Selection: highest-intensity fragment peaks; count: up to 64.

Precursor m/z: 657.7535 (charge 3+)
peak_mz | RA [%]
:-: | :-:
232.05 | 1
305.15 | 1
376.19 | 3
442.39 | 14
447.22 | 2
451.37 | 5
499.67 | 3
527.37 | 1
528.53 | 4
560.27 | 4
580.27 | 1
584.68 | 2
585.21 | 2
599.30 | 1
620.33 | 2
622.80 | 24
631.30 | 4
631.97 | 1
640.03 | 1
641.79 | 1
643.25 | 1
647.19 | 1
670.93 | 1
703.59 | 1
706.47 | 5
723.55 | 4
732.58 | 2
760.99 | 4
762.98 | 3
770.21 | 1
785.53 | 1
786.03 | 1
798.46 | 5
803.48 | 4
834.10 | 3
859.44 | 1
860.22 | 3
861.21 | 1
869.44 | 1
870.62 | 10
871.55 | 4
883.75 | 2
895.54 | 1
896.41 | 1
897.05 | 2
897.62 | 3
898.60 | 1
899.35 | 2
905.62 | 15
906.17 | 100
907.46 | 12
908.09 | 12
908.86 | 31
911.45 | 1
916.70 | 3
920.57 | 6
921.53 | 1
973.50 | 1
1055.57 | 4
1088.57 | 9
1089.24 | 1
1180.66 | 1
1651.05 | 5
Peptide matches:
1) (+304.21)-AALATALGDK(+304.21)K(+304.21) (prob. 99%)
PTMs: a TMTpro tag on the N-terminus, a TMTpro tag on K10 and a TMTpro tag on K11
Molecular formula: C70[13C]21H158N16[15N]6O24
Explained intensity: 24%
Bond coverage: 10 of 10
Organism: Mus musculus
Measured neutral mass: 1970.239 Da
Termini: one end was not made by the enzyme
Marked peaks:
451.37	y1 +K(+304.21)
883.75	y2 +K(+304.21)
442.39	y2++
499.67	y3++ +D
1055.57	y4 +G
528.53	y4++
585.21	y5++ +L
620.33	y6++ +A
706.47	y8++ +AT
762.98	y9++ +L
798.46	y10++ +A
376.19	b1 +(+304.21)-A
560.27	b3 +AL
631.30	b4 +A
732.58	b5 +T
803.48	b6 +A
916.70	b7 +L
973.50	b8 +G
1088.57	b9 +D
760.99	b10++ +K(+304.21)

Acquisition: Species sampled: Mus musculus. Enzyme: trypsin. Peptides were fragmented with CID and the spectra were recorded on Orbitrap Eclipse. Expect fragment mass errors of up to 0.5 m/z.